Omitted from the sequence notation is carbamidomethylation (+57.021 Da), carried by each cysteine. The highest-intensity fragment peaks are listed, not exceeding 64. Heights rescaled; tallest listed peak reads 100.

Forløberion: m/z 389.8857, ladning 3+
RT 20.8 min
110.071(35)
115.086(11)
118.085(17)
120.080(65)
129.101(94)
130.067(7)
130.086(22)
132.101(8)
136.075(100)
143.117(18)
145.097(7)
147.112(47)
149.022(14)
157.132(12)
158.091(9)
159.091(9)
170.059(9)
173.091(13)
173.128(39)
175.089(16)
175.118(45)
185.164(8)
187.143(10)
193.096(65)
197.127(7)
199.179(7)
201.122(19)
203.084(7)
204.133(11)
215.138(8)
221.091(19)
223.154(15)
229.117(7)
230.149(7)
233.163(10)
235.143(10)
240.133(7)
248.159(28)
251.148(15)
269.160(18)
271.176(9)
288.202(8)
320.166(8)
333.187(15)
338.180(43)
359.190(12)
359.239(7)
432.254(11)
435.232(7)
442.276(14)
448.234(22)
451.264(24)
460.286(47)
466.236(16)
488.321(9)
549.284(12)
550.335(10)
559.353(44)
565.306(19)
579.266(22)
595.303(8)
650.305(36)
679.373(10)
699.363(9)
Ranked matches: {"SLHIPATAETK": 0.99}
Modified residues: none
Chemical formula: C51H86N14O17
Monoisotopic mass: 1166.6295 Da
Error: +4.9 ppm
Intensity explained: 33%
Bond coverage: 7 of 10
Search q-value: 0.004
Order not shown by the fragments: S1-L2, P5-A6, A8-E9
Fragment ions:
110.071(35) <immonium H>
115.086(11) <?>
118.085(17) <?>
120.080(65) <?>
129.101(94) <y1-H2O>
130.067(7) <?>
130.086(22) <y1-NH3>
132.101(8) <?>
136.075(100) <?>
143.117(18) <?>
145.097(7) <?>
147.112(47) <y1>
149.022(14) <?>
157.132(12) <?>
158.091(9) <?>
159.091(9) <?>
170.059(9) <?>
173.091(13) <?>
173.128(39) <a2>
175.089(16) <?>
175.118(45) <?>
185.164(8) <?>
187.143(10) <?>
193.096(65) <?>
197.127(7) <?>
199.179(7) <?>
201.122(19) <b2>
203.084(7) <?>
204.133(11) <?>
215.138(8) <?>
221.091(19) <?>
223.154(15) <?>
229.117(7) <?>
230.149(7) <y2-H2O>
233.163(10) <?>
235.143(10) <?>
240.133(7) <?>
248.159(28) <y2>
251.148(15) <?>
269.160(18) <?>
271.176(9) <?>
288.202(8) <?>
320.166(8) <b3-H2O>
333.187(15) <?>
338.180(43) <b3>
359.190(12) <y7 2+>
359.239(7) <?>
432.254(11) <?>
435.232(7) <?>
442.276(14) <?>
448.234(22) <y4>
451.264(24) <b4>
460.286(47) <?>
466.236(16) <?>
488.321(9) <?>
549.284(12) <y5>
550.335(10) <?>
559.353(44) <?>
565.306(19) <?>
579.266(22) <?>
595.303(8) <?>
650.305(36) <?>
679.373(10) <?>
699.363(9) <y7-H2O>

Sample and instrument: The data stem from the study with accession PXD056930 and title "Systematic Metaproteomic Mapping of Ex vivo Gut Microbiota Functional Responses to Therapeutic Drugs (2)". Conditions of this sample: organism: human gut metagenome; material: feces (ex vivo cultured gut microbiota). Peptides were generated by digestion with trypsin. MS instrument: Orbitrap Exploris 480 | fragmentation: HCD.